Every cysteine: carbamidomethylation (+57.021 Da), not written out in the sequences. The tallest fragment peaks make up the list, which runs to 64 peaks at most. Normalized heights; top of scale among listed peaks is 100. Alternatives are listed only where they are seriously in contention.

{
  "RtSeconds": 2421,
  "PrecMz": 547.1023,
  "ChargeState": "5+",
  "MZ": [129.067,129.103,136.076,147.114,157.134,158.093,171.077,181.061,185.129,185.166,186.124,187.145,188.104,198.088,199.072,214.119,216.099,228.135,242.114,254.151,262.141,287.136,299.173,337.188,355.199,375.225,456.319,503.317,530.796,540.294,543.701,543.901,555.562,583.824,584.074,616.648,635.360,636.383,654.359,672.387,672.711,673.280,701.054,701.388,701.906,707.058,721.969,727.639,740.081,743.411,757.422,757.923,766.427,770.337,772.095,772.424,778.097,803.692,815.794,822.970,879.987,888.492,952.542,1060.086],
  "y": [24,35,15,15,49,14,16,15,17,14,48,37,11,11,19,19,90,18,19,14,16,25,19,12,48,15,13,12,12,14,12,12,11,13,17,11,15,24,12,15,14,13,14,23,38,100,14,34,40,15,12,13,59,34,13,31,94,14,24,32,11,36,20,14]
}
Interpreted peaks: 147.114 is y1+ +K; 262.141 is y2+ +D; 375.225 is y3+ +I; 503.317 is y4+ +K; 636.383 is y10++; 701.906 is y11++ +M; 766.427 is y12++ +E; 822.970 is y13++ +I; 888.492 is y14++ +M; 952.542 is y15++ +K; 635.360 is y15+++; 1060.086 is y17++ +SQ; 707.058 is y17+++; 740.081 is y18+++ +V; 778.097 is y19+++ +N; 815.794 is y20+++ +L; 216.099 is b2+ +TN; 287.136 is b3+ +A; 129.103 is y1-H2O+; 757.422 is y12-H2O++; 198.088 is b2-H2O+; 199.072 is b2-NH3+; 188.104 is a2+; 543.701 is p-NH3^5; 157.134 is internal AL-CO; 185.129 is internal AL; 186.124 is internal NV-CO; 214.119 is internal NV; 228.135 is internal LN; 299.173 is internal NAL; 543.901 is p-NH3^5 13C; 757.923 is y12-H2O++ 13C
Suggested sequence: TNALNVSQKMIEMFVRTKHKIDK
Chance of being right: 99%
Molecular formula: C119H203N35O34S2
Calculated monoisotopic mass: 2730.4673 Da
Error: +2.9 ppm
Bond coverage: 15 of 22
Source protein: BRISC and BRCA1-A complex member 1 (BABAM1, Q9NWV8)
Residues: 118-140
Taxon: Homo sapiens
Neutral mass: 2730.475 Da
Residues the ladder does not order: T1-N2, S7-Q8, F14-H19

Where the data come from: In terms of species, the sample is from Homo sapiens. enzyme=trypsin. Fragmentation | HCD.